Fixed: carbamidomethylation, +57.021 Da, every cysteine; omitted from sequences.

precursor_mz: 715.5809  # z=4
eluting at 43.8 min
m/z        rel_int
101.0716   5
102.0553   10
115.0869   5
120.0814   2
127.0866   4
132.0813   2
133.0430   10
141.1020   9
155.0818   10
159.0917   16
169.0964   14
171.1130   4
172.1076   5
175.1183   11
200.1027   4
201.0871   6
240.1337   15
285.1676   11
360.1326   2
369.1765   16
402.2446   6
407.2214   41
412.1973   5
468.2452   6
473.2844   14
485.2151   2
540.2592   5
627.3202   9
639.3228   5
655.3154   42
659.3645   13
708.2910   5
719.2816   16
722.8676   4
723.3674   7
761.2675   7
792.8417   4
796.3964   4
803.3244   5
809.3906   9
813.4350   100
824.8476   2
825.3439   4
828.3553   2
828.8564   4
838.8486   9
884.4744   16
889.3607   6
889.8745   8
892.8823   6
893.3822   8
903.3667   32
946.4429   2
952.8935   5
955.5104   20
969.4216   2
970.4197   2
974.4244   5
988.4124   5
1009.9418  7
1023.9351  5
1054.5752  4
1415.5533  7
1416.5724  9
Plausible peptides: unknown
Observed mass: 2858.294 Da

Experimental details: The sample was prepared from Homo sapiens. The study asks how the secretory pathway kinase Fam20C acts during ER stress. HepG2 cells expressing FLAG-tagged Fam20C were treated with DMSO or thapsigargin, and Fam20C-interacting proteins were immunoprecipitated and identified by LC-MS/MS. PDI immunoprecipitates were also analysed to map phosphorylation sites. Recorded for this sample: strain: HepG2; material: cells; genotype: FLAG-tagged Fam20C overexpression; extract: anti-FLAG immunoprecipitation, in-gel digest. The proteins had been digested by trypsin. Instrument and fragmentation method: Q Exactive, HCD.